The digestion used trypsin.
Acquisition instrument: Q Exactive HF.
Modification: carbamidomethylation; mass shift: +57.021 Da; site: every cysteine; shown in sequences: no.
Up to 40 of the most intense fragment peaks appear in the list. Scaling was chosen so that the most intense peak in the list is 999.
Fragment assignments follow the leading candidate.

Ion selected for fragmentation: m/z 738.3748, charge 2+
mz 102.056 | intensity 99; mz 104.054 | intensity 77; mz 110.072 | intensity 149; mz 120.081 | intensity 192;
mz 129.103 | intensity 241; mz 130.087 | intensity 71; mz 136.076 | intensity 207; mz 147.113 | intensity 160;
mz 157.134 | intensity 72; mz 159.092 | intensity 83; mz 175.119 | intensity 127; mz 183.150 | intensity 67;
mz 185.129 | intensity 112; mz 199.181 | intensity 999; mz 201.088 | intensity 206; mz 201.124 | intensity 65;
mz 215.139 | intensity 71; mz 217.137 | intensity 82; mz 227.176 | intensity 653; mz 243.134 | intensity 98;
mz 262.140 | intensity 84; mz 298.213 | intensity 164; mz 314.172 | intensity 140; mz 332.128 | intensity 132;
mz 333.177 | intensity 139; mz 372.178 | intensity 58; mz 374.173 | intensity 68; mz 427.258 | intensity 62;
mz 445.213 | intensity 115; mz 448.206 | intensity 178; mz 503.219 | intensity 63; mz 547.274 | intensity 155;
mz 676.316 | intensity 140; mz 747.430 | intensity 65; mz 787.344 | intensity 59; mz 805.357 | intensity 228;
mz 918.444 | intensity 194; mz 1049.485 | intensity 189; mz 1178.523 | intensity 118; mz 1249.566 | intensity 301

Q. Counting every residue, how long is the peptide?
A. Its length is 13 residues.

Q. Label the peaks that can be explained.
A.
147.113: y(1)+ +K
262.140: y(2)+ +D
333.177: y(3)+ +A
448.206: y(4)+ +D
547.274: y(5)+ +V
676.316: y(6)+ +E
805.357: y(7)+ +E
918.444: y(8)+ +I
1049.485: y(9)+ +M
1178.523: y(10)+ +E
1249.566: y(11)+ +A
227.176: b(2)+ +IL
298.213: b(3)+ +A
427.258: b(4)+ +E
129.103: y(1)-H2O+
130.087: y(1)-NH3+
787.344: y(7)-H2O+
199.181: a(2)+
157.134: LA-CO internal
185.129: LA internal
201.088: AE internal
215.139: IE-CO internal
243.134: IE internal
314.172: LAE internal
332.128: AEM internal
372.178: IEE internal
374.173: EMI internal
445.213: LAEM internal
503.219: EMIE internal
102.056: immonium E
104.054: immonium M

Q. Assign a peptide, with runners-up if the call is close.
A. ILAEMIEEVDADK
Conf.: 99%

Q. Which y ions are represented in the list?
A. y1, y2, y3, y4, y5, y6, y7, y8, y9, y10 and y11.

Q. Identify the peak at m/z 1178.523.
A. Peak m/z 1178.523 -> y(10)+: the last 10 residues (EMIEEVDADK), charge 1+.

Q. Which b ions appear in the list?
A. b2, b3 and b4.

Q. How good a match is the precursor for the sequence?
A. The calculated m/z is 738.3685, so the error is +8.5 ppm.